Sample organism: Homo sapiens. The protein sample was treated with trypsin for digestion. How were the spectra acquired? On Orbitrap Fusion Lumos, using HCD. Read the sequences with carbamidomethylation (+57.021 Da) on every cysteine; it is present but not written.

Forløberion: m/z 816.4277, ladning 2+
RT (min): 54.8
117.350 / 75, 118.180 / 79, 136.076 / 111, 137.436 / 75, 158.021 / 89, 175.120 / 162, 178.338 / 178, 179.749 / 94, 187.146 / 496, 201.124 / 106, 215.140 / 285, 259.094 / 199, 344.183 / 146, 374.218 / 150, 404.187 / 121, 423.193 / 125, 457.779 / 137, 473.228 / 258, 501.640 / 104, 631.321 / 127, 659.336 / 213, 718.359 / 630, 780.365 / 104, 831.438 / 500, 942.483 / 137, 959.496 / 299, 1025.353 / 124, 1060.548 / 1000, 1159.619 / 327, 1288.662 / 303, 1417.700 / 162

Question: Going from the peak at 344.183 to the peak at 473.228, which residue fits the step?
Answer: Here the gap is 129.045, a match for glutamate (E) with its residue mass of 129.043.

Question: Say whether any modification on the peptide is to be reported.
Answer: Yes. To report: deamidation on Q3.

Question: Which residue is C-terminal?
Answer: Arginine, i.e. R.

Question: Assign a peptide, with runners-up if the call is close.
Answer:
  TLQ(deam)EVTQLSQEAQR (confidence 0.99)

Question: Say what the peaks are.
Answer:
m/z 175.120: y1
m/z 374.218: y3
m/z 631.321: y5
m/z 718.359: y6
m/z 831.438: y7
m/z 959.496: y8
m/z 1060.548: y9
m/z 1159.619: y10
m/z 1288.662: y11
m/z 1417.700: y12
m/z 215.140: b2
m/z 344.183: b3
m/z 473.228: b4
m/z 942.483: y8-NH3
m/z 187.146: a2
m/z 201.124: int. VT
m/z 259.094: int. Q(deam)E

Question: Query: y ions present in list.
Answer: y1, y3, y5, y6, y7, y8, y9, y10, y11 and y12.